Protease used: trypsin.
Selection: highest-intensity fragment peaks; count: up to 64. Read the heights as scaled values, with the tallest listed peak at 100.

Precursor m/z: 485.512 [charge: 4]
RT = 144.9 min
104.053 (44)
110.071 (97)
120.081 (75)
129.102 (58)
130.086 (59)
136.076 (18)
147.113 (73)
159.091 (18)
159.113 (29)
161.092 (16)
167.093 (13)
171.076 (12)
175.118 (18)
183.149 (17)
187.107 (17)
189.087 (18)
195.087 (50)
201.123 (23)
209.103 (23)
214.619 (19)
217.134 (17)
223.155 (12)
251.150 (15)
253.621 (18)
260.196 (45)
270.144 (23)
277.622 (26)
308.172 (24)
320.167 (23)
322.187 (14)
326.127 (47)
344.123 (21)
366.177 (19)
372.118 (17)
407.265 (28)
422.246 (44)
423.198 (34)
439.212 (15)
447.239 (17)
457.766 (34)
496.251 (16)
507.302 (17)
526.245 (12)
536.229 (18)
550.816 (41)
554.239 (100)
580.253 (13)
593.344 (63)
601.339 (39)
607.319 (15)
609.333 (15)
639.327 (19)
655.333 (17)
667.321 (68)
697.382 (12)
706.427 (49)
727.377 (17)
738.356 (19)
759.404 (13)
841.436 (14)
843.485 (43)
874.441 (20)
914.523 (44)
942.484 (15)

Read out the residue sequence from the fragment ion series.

The precursor appears at m/z 485.512 with charge 4+; its neutral mass is 1938.019 Da.

The y ions, taken from the C-terminus, build up from water plus a proton (19.018):
y1 147.113: +128.095 = K
y2 260.196: +113.083 = L/I
y3 407.265: +147.069 = F
y4 593.344: +186.079 = W
y5 706.427: +113.083 = L/I
y6 843.485: +137.058 = H
y7 914.523: +71.038 = A
Difference between MH+ and the last y ion: 1024.50 = a gap, left open

b ions in order from the N-terminus, measured from a proton (1.007):
b? 326.127: +325.120 = a gap, left open
b? 439.212: +113.085 = L/I
b? 554.239: +115.027 = D
b? 667.321: +113.082 = L/I
b? 738.356: +71.035 = A

The complement of y 914.523 lies 287.15 from b 738.356: possibly M + R

Putting the steps together: [325.120 Da]LDLA[287.15 Da]AHLWFLK. This is not a full sequence. Each L may be isoleucine.

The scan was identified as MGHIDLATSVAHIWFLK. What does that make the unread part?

325.120: MGH, 325.121 by calculation
287.15: TSV, 287.148 by calculation
Peptide mass: 1938.019 Da (calculated).

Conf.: 99%
Matched peaks:
104.053 imm(M)
110.071 imm(H)
120.081 imm(F)
129.102 y1-H2O
130.086 y1-NH3
147.113 y1
159.091 imm(W)
159.113 SV-CO internal
161.092 TS-CO internal
167.093 GH-CO internal
171.076 TS-H2O internal
187.107 SV internal
189.087 TS internal
195.087 GH internal
209.103 AH internal
223.155 HI-CO internal
251.150 HI internal
260.196 y2
277.622 b5++
308.172 GHI internal
322.187 AHI internal
326.127 b3
366.177 HID internal
407.265 y3
422.246 y6++
423.198 GHID internal
439.212 b4
447.239 IWF internal
457.766 y7++
507.302 y8++
526.245 a5
536.229 b5-H2O
550.816 y9++
554.239 b5
593.344 y4
601.339 y10++
639.327 a6
667.321 b6
706.427 y5
738.356 b7
843.485 y6
914.523 y7